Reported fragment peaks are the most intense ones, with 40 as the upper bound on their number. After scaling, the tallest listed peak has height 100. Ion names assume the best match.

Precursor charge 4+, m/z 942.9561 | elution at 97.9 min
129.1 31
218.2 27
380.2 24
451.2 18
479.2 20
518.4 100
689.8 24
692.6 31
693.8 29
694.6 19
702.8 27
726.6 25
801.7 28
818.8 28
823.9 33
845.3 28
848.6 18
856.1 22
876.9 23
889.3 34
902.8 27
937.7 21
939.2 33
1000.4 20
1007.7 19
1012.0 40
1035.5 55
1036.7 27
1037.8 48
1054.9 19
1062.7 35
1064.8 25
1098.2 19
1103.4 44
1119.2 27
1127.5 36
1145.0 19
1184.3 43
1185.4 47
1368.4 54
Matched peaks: y2 +AK at 218.2, y9 at 1035.5, y9²⁺ at 518.4, y13²⁺ at 726.6, y15²⁺ +ML at 848.6, y16²⁺ +G at 876.9, y20²⁺ at 1062.7, y28³⁺ at 1012.0, y29³⁺ +K at 1054.9, y32³⁺ +YVE at 1185.4, b3 +TDY at 380.2, b4 +V at 479.2, b14²⁺ at 823.9, b16²⁺ +SA at 902.8, b19²⁺ +VNG at 1037.8, b20²⁺ +M at 1103.4, y1-H2O at 129.1, a4 at 451.2, b12²⁺ or y20-H2O³⁺ at 702.8, y9 13C at 1036.7
Ranking:
1. TDYVEKPEEAKLIESAVNGMLTSLDPHSSYMDAK	90%
Modified residues: none; Calculated monoisotopic mass: 3767.7910 Da; Bonds covered: 13 of 33; From protein: Peptidase S41 (BK022_26465, A0A1S1NZK6); Protein positions: 55-88; Protein's organism: Methylorubrum extorquens; Stretches of unproven order: T1-D2, P7-E14, S15-A16, V17-N18, T22-D25, P26-D32, A33-K34

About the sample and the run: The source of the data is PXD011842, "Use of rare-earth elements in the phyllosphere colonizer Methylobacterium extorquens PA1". Species of origin: Methylorubrum extorquens PA1. Sample details: strain: PA1; material: bacterial cells. Proteins were cut into peptides with trypsin. Mass spectrometer Orbitrap Fusion, fragmentation HCD. The fragment scans are low resolution (about ±0.5 m/z).